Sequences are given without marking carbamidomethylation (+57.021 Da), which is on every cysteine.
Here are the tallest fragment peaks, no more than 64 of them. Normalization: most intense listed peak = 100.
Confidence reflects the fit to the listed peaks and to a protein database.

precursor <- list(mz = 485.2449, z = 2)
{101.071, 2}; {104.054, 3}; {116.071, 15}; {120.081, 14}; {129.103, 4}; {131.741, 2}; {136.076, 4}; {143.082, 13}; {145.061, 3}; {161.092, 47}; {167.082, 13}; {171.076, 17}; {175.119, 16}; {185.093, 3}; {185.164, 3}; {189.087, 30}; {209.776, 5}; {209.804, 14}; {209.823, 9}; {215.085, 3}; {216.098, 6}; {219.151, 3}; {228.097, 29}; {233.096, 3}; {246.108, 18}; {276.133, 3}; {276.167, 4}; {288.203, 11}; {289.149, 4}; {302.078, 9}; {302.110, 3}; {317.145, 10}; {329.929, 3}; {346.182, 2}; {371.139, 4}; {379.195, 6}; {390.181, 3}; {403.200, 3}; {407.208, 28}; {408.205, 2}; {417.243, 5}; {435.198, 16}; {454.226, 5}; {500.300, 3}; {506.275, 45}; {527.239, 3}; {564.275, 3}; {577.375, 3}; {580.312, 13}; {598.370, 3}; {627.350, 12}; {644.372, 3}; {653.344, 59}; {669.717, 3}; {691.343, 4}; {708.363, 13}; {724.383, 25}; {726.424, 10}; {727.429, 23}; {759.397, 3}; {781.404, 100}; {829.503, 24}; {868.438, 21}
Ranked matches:
#1 TSGAFVMTR, high
Modified residues: none
Mass error: +0.3 ppm
Explained intensity: 64%
Bonds covered: 8 of 8
From protein: Phosphate acetyltransferase (BSQ49_03225, A0A3Q8CCL4)
Position in protein: 149-157
Organism: Liquorilactobacillus hordei
Order not fixed by the main ion series: none
Annotation:
{101.071, 2} [?]; {104.054, 3} [imm. M]; {116.071, 15} [?]; {120.081, 14} [imm. F]; {129.103, 4} [?]; {131.741, 2} [?]; {136.076, 4} [?]; {143.082, 13} [?]; {145.061, 3} [int SG]; {161.092, 47} [a2]; {167.082, 13} [?]; {171.076, 17} [b2-H2O]; {175.119, 16} [y1]; {185.093, 3} [?]; {185.164, 3} [?]; {189.087, 30} [b2]; {209.776, 5} [?]; {209.804, 14} [?]; {209.823, 9} [?]; {215.085, 3} [int MT-H2O]; {216.098, 6} [int SGA]; {219.151, 3} [?]; {228.097, 29} [b3-H2O]; {233.096, 3} [int MT]; {246.108, 18} [b3]; {276.133, 3} [int GAF]; {276.167, 4} [y2]; {288.203, 11} [?]; {289.149, 4} [a4]; {302.078, 9} [?]; {302.110, 3} [?]; {317.145, 10} [b4]; {329.929, 3} [?]; {346.182, 2} [?]; {371.139, 4} [?]; {379.195, 6} [?]; {390.181, 3} [y3-NH3]; {403.200, 3} [?]; {407.208, 28} [y3]; {408.205, 2} [?]; {417.243, 5} [?]; {435.198, 16} [?]; {454.226, 5} [?]; {500.300, 3} [?]; {506.275, 45} [y4]; {527.239, 3} [?]; {564.275, 3} [?]; {577.375, 3} [?]; {580.312, 13} [?]; {598.370, 3} [?]; {627.350, 12} [?]; {644.372, 3} [?]; {653.344, 59} [y5]; {669.717, 3} [?]; {691.343, 4} [?]; {708.363, 13} [?]; {724.383, 25} [y6]; {726.424, 10} [?]; {727.429, 23} [?]; {759.397, 3} [?]; {781.404, 100} [y7]; {829.503, 24} [?]; {868.438, 21} [y8]

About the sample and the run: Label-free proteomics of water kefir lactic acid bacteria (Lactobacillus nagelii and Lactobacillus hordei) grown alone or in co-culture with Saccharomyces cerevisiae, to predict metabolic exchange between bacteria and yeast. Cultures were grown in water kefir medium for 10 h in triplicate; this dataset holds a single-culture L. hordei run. Sample conditions: organism: Liquorilactobacillus hordei; strain: TMW 1.1822; material: whole culture cells; treatment: none (single culture); time: 10 hour; medium: water kefir medium. Peptides were produced with trypsin as the protease. Spectra from Q Exactive HF, fragmentation method HCD.